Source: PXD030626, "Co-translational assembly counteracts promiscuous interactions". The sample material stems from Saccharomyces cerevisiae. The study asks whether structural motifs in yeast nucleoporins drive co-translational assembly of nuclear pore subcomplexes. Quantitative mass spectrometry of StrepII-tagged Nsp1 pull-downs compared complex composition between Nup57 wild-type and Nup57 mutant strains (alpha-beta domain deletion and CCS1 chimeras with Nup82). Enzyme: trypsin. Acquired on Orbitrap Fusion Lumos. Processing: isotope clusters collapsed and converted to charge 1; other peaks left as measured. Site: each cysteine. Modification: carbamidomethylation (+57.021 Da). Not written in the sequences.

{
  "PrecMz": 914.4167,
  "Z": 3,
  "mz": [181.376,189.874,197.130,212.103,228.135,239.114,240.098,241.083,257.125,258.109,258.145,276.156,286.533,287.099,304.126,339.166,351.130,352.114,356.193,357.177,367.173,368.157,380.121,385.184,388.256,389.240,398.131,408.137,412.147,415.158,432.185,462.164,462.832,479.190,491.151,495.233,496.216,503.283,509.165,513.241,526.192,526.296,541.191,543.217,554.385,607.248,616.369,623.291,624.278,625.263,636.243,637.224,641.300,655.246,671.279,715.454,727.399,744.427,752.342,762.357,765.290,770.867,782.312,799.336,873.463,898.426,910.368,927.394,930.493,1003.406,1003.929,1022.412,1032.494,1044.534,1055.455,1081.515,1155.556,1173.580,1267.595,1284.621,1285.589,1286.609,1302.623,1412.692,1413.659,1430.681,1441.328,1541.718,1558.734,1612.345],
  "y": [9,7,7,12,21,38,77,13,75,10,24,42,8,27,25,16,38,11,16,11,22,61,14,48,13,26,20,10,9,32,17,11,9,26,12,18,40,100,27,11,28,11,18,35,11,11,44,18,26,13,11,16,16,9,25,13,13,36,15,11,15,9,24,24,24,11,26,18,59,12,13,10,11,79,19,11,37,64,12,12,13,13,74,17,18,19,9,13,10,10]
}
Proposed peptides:
1. DGNQQQQQQQQQEENGEQINLEK (99%)
Chemical formula: C108H173N37O47
Calculated monoisotopic mass: 2740.2285 Da
Error: -0.1 ppm
Explained intensity: 60%
Backbone bonds with an ion: 19 of 22
Source protein: Serine/threonine-protein kinase HAL5 (HAL5, P38970)
Organism: Saccharomyces cerevisiae
Residues the ladder does not order: D1-N3, E22-K23
Fragment annotation: y4 503.283 | y9 1044.534 | internal QE-H2O 240.098 | internal QQ 257.125 | y11 1302.623 | y10 1173.580 | y8 930.493 | internal QQQ 385.184 | y5 616.369 | y2 276.156 | y6 744.427 | b5 543.217 | b4 415.158 | b5-NH3 526.192 | b3 287.099 | b8-NH3 910.368 | y3 389.240 | b6 671.279 | y2-H2O 258.145 | y7 873.463 | b7-NH3 782.312 | b7 799.336 | internal IN 228.135 | b4-NH3 398.131 | y12 1430.681 | b9 1055.455 | y12-NH3 1413.659 | b8 927.394 | internal NLE-H2O 339.166 | internal QIN 356.193 | y13-NH3 1541.718 | y11-NH3 1285.589 | y6-NH3 727.399 | y11-H2O 1284.621 | internal NLE 357.177 | internal QQQQ 513.241 | internal QE 258.109 | y13 1558.734 | y13-H2O++ 770.867